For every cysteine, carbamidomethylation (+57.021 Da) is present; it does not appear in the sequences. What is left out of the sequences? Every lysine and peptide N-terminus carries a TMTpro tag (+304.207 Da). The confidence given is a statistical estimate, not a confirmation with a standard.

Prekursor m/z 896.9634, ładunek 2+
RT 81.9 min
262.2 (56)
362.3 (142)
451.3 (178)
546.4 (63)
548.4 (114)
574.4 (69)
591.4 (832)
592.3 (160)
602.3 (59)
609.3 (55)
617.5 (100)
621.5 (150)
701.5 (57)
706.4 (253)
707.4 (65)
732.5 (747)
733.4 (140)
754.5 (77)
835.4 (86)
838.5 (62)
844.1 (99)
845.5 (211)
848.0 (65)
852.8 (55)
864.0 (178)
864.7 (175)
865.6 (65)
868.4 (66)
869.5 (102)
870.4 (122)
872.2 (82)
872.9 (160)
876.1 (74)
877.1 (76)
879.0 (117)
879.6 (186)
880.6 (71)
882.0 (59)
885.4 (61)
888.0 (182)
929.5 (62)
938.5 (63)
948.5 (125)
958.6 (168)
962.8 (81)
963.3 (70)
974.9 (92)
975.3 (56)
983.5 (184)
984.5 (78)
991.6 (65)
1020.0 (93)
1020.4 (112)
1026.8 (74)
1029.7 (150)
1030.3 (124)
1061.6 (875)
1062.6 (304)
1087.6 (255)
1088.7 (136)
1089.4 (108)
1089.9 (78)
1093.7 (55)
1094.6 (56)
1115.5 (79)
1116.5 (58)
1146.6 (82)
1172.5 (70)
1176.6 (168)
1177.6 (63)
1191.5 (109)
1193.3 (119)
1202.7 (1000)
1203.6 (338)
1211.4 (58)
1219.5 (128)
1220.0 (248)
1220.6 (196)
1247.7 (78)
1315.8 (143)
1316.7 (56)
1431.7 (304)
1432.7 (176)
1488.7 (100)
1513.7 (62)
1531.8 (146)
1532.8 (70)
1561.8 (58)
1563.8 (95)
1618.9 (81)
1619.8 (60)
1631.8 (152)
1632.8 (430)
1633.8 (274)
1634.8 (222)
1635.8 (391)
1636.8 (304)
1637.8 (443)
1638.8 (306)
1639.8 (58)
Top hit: GPSADLLEDLSESR (0.99)
Mods: only the fixed ones
Calculated mass: 1791.9175 Da
Mass error: -2.9 ppm
Explained intensity: 48%
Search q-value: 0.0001
Source protein: Transcription factor GATA-6 (GATA6, Q92908)
Protein's organism: Homo sapiens
Precursor neutral mass: 1791.912 Da
Annotated peaks: 262.2 y2, 362.3 b1, 546.4 b3, 574.4 y5-NH3, 591.4 y5, 592.3 y5 M+1, 617.5 b4, 706.4 y6, 707.4 y6 M+1, 732.5 b5, 733.4 b5 M+1, 835.4 y7, 845.5 b6, 888.0 precursor-H2O++, 948.5 y8, 958.6 b7, 1061.6 y9, 1062.6 y9 M+1, 1087.6 b8, 1088.7 b8 M+1, 1176.6 y10, 1177.6 y10 M+1, 1202.7 b9, 1203.6 b9 M+1, 1247.7 y11, 1315.8 b10, 1431.7 y13, 1432.7 y13 M+1, 1513.7 b12-H2O, 1531.8 b12, 1532.8 b12 M+1, 1618.9 b13, 1619.8 b13 M+1

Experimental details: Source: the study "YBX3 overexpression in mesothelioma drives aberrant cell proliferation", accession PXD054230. Sampled organism(s): Homo sapiens. Conditions of this sample: material: cultured cells; mixed conditions: mesothelioma patient-derived cell lines 7T, 8T, 13T and healthy primary control cells. Digestion of the proteins employed trypsin. MS instrument: Orbitrap Fusion Lumos | fragmentation: CID. Expect fragment mass errors of up to 0.5 m/z.